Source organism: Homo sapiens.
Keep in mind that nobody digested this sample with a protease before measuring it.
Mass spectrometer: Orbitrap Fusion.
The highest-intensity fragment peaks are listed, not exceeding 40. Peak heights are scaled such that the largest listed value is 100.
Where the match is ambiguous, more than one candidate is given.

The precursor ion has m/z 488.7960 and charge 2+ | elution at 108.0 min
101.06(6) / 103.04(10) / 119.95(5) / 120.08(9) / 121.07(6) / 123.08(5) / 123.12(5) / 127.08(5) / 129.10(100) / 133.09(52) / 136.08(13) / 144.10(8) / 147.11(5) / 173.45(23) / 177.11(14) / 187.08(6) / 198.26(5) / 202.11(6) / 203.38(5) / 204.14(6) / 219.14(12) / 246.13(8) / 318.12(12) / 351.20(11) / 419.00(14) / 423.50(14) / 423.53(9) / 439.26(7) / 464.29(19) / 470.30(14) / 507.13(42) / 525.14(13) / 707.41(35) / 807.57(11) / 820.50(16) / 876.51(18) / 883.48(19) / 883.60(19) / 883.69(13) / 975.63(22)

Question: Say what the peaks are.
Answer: 147.11 is y1+; 204.14 is y2+; 351.20 is y3+; 464.29 is y4+; 707.41 is y6+; 820.50 is y7+; 129.10 is a2+; 470.30 is int LDKL; 120.08 is imm(F)

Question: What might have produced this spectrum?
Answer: {"GVLDKLFGK": 0.99}